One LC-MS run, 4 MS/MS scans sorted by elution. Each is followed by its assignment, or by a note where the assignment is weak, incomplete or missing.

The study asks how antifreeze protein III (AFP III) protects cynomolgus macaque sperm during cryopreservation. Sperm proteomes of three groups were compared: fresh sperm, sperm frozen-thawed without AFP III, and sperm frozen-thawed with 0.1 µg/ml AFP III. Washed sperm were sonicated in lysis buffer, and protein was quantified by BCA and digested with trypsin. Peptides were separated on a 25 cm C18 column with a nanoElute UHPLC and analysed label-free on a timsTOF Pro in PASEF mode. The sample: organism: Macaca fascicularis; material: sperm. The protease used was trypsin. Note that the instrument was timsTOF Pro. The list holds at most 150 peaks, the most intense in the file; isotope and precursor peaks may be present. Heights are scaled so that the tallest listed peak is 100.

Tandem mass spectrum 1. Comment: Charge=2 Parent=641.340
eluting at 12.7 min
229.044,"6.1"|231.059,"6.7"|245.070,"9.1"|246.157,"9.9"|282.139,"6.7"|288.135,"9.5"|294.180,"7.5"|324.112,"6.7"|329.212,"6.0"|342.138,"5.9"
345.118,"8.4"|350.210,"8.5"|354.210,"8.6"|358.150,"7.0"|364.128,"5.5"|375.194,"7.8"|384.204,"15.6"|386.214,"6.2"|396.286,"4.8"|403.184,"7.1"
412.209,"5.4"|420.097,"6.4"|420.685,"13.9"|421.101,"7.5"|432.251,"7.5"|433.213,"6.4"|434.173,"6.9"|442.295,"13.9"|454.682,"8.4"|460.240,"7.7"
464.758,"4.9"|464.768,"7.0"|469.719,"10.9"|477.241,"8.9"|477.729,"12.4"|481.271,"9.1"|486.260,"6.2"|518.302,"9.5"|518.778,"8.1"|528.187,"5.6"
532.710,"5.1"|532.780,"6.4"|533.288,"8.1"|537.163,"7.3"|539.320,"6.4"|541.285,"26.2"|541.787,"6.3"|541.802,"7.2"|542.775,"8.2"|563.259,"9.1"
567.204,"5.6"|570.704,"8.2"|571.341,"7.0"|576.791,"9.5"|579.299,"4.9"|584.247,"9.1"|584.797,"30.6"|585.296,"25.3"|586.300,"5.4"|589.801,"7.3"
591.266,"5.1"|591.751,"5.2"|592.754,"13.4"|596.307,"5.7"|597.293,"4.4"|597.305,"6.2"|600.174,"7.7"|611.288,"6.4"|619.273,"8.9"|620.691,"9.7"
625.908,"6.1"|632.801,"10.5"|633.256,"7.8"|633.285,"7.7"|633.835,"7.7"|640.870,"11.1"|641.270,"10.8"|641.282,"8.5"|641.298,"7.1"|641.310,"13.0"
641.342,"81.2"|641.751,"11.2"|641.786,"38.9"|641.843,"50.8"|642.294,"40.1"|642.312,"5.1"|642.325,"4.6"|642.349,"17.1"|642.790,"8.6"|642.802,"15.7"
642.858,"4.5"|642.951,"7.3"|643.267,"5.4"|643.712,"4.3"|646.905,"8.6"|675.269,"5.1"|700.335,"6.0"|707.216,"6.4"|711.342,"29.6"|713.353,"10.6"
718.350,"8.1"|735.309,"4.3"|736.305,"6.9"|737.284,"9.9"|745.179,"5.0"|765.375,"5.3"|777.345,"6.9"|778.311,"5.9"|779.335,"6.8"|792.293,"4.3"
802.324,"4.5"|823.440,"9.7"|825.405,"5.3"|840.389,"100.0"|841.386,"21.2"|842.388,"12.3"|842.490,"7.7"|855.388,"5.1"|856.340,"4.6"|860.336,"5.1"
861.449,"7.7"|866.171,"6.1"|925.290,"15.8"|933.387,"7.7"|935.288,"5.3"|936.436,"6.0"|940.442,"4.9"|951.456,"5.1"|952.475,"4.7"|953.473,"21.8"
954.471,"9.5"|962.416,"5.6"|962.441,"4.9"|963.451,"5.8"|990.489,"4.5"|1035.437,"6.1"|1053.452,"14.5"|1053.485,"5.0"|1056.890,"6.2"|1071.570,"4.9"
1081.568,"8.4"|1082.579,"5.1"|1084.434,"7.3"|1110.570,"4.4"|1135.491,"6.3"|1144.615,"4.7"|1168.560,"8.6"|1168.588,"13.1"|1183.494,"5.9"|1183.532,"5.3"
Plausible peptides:
* ISKIENHEGVR, 99%
Modified residues: none | Monoisotopic mass: 1280.6837 Da | Cleavages seen: 7 of 10 | Peptide ends: one end was not made by the enzyme
Marked peaks: 329.212 b3+ | 442.295 b4+ | 460.240 y4+ | 477.241 y8++ | 532.780 y9-NH3++ | 541.285 y9++ | 541.787 y9++ isotope | 571.341 b5+ | 579.299 y5-H2O+ | 584.797 y10++ | 585.296 y10++ isotope | 597.305 y5+ | 641.342 p++ | 641.843 p++ isotope | 711.342 y6+ | 840.389 y7+ | 841.386 y7+ isotope | 842.388 y7+ 2nd isotope | 936.436 y8-NH3+ | 953.473 y8+ | 954.471 y8+ isotope | 990.489 b9-H2O+ | 1081.568 y9+ | 1082.579 y9+ isotope | 1168.588 y10+

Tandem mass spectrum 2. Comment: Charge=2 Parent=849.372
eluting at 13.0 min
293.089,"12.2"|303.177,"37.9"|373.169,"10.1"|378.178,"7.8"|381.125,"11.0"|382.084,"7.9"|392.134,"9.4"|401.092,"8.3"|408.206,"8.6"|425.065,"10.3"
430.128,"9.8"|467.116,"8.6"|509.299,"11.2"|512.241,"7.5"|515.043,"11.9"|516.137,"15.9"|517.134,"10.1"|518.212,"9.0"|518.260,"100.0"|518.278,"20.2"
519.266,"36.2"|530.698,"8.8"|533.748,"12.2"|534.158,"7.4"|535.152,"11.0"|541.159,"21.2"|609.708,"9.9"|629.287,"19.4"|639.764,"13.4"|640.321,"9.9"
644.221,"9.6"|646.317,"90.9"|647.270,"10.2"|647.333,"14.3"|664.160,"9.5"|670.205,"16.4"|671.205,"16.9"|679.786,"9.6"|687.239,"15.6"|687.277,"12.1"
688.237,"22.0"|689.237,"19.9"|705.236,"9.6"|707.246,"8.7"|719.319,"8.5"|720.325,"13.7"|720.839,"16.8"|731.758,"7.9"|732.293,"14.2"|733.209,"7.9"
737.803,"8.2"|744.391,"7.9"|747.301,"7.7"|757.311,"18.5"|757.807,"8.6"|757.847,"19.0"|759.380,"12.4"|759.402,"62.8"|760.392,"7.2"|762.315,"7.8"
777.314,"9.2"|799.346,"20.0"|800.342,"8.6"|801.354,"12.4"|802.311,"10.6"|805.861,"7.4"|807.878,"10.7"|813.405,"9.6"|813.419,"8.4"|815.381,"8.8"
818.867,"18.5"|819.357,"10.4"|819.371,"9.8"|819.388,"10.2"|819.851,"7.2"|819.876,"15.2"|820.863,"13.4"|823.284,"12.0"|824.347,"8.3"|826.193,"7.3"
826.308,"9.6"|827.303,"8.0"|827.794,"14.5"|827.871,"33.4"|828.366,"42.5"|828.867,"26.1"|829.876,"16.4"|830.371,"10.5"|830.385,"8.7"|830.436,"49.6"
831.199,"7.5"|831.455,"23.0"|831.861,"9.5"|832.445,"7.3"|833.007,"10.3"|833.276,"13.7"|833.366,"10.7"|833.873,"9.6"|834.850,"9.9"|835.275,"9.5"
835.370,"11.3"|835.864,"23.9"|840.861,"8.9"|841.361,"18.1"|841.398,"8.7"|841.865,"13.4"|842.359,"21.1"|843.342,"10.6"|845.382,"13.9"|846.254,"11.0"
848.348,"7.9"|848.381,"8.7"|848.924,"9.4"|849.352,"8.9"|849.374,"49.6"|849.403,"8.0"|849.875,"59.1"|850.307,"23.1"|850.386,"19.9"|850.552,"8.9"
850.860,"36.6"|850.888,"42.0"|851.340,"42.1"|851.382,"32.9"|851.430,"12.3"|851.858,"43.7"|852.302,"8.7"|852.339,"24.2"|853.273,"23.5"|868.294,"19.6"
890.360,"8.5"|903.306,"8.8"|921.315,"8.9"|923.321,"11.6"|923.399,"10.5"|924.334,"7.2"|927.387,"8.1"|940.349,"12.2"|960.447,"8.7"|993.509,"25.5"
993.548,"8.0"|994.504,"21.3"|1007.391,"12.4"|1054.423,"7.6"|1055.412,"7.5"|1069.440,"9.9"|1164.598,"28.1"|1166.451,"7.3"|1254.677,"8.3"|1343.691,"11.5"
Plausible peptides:
* EEC[Carbamidomethyl]DK[Carbamyl]YALQSQQR, 90%
Modified residues: carbamidomethylation on C3 and carbamylation on K5 | Monoisotopic mass: 1696.7475 Da | Cleavages seen: 10 of 12
Marked peaks: 303.177 y2+ | 516.137 b4-H2O+ | 518.212 b8-NH3++ | 518.260 y4+ | 519.266 y4+ isotope | 629.287 y5-NH3+ | 640.321 y10++ | 646.317 y5+ | 687.239 b5-H2O+ | 705.236 b5+ | 720.325 y11++ | 759.402 y6+ | 762.315 b12++ | 813.419 y7-NH3+ | 830.436 y7+ | 840.861 p-NH3++ | 849.374 p++ | 849.875 p++ isotope | 868.294 b6+ | 921.315 b7-H2O+ | 993.509 y8+ | 994.504 y8+ isotope | 1164.598 y9+

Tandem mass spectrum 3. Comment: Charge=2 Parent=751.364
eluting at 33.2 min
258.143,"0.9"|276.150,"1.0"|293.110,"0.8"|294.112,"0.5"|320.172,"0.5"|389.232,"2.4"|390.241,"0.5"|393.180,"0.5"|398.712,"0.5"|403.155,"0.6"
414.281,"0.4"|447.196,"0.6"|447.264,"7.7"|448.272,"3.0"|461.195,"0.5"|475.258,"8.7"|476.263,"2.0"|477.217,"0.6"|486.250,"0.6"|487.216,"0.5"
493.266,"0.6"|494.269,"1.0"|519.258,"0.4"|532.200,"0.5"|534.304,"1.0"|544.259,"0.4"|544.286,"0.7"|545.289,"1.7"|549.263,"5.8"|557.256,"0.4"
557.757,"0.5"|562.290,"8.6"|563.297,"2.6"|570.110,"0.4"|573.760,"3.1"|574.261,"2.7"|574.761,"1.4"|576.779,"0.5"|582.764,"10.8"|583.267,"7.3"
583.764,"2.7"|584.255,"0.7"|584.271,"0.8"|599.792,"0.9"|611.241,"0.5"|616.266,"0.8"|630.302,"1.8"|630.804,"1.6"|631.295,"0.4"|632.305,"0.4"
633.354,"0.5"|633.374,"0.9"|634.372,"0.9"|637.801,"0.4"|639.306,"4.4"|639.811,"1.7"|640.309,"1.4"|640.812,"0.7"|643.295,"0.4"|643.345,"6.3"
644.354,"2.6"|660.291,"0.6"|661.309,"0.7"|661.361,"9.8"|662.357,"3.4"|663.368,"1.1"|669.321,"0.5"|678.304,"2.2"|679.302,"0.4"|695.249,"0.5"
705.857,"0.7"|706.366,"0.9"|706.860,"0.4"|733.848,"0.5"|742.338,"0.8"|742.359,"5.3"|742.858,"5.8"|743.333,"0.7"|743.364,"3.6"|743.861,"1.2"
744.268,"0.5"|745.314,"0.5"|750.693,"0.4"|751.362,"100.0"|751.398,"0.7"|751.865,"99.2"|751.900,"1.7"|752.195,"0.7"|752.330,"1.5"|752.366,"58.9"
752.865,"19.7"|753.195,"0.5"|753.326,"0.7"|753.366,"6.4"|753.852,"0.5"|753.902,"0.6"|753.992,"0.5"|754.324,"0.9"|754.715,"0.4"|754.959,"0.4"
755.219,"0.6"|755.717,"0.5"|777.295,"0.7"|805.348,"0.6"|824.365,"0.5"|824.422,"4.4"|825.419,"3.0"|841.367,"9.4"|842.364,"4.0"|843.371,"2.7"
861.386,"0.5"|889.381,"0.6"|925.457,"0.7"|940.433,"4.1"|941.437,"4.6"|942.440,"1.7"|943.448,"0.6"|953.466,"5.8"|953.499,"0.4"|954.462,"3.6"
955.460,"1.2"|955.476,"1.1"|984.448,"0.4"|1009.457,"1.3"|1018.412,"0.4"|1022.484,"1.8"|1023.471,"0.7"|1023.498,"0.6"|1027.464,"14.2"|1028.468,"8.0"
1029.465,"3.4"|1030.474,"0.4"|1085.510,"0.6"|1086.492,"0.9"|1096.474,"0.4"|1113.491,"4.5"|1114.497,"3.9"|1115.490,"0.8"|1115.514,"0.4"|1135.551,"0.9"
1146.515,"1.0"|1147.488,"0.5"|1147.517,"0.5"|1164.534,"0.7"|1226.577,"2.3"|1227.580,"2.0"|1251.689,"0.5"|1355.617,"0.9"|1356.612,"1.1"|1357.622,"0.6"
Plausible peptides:
* E[Dehydrated]ILHSVYEC[Carbamidomethyl]IEK, 85%
Modified residues: dehydration on E1 and carbamidomethylation on C9 | Monoisotopic mass: 1500.7283 Da | Cleavages seen: 10 of 11
Marked peaks: 258.143 y2-H2O+ | 276.150 y2+ | 293.110 YE internal | 389.232 y3+ | 447.264 a4+ | 475.258 b4+ | 476.263 b4+ isotope | 532.200 EC[Carbamidomethyl]IE internal | 544.286 b5-H2O+ | 549.263 y4+ | 562.290 b5+ | 563.297 b5+ isotope | 573.760 y9-H2O++ | 574.261 y9-H2O++ isotope | 574.761 y9-H2O++ 2nd isotope | 582.764 y9++ | 583.267 y9++ isotope | 583.764 y9++ 2nd isotope | 630.302 y10-H2O++ | 630.804 y10-H2O++ isotope | 639.306 y10++ | 639.811 y10++ isotope | 640.309 y10++ 2nd isotope | 640.812 y10++ 3rd isotope | 643.345 b6-H2O+ | 644.354 b6-H2O+ isotope | 660.291 y5-H2O+ | 661.361 b6+ | 678.304 y5+ | 679.302 y5+ isotope | 742.359 p-H2O++ | 742.858 p-NH3++ | 743.364 p-NH3++ isotope | 743.861 p-NH3++ 2nd isotope | 751.362 p++ | 751.865 p++ isotope | 824.422 b7+ | 825.419 b7+ isotope | 841.367 y6+ | 842.364 y6+ isotope | 843.371 y6+ 2nd isotope | 940.433 y7+ | 941.437 y7+ isotope | 942.440 y7+ 2nd isotope | 943.448 y7+ 3rd isotope | 953.466 b8+ | 954.462 b8+ isotope | 955.460 b8+ 2nd isotope | 1009.457 y8-H2O+ | 1027.464 y8+ | 1028.468 y8+ isotope | 1029.465 y8+ 2nd isotope | 1030.474 y8+ 3rd isotope | 1113.491 b9+ | 1114.497 b9+ isotope | 1146.515 y9-H2O+ | 1147.488 y9-NH3+ | 1147.517 y9-H2O+ isotope | 1164.534 y9+ | 1226.577 b10+ | 1227.580 b10+ isotope | 1355.617 b11+ | 1356.612 b11+ isotope | 1357.622 b11+ 2nd isotope

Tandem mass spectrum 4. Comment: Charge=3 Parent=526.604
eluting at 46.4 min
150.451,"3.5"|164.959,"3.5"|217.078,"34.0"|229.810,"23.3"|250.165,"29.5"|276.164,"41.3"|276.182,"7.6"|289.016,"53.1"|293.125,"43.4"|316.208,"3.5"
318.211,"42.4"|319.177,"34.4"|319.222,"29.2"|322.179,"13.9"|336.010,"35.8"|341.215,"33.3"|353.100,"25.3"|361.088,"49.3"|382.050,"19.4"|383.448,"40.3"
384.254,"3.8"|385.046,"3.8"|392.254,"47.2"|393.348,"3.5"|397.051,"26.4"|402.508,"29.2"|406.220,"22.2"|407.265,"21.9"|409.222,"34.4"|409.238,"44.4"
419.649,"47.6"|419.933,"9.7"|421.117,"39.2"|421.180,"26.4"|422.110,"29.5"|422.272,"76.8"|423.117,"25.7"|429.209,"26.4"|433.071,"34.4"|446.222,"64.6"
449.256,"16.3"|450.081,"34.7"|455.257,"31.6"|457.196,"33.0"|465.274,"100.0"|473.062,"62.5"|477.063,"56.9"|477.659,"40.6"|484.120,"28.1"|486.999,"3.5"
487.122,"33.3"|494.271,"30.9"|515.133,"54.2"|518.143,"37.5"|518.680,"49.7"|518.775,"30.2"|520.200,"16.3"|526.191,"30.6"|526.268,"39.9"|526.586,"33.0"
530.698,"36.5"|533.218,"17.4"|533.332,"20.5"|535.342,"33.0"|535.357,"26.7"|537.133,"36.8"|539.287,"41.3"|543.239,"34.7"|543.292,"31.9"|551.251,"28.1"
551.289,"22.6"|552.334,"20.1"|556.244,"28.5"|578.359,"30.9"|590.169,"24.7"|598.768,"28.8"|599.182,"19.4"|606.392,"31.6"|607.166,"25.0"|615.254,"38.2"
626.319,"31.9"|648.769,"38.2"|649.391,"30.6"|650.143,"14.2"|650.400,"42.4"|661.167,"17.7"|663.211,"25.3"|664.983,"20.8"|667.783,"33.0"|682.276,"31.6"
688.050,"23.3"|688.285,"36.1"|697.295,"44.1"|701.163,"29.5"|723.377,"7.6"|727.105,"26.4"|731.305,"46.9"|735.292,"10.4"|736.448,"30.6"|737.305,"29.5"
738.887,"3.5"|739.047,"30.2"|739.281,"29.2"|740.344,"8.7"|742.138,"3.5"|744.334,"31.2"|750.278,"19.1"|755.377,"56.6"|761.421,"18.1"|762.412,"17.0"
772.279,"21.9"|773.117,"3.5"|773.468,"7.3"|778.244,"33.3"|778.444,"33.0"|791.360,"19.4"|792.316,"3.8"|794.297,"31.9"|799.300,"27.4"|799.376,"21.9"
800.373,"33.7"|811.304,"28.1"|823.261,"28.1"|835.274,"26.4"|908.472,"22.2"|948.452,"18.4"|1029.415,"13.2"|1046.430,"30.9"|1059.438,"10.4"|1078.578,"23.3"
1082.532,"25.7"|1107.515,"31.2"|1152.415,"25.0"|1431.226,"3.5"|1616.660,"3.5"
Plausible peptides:
* INLNSEEEALFK[Carbamyl]K, 30%
* INLNSEEEALFKK[Carbamyl], 10%
Marked peaks for the first candidate: 318.211 y2+ | 341.215 b3+ | 455.257 b4+ | 465.274 y3+ | 518.775 y8++ | 578.359 y4+ | 649.391 y5+ | 761.421 y6-NH3+ | 778.444 y6+ | 800.373 b7+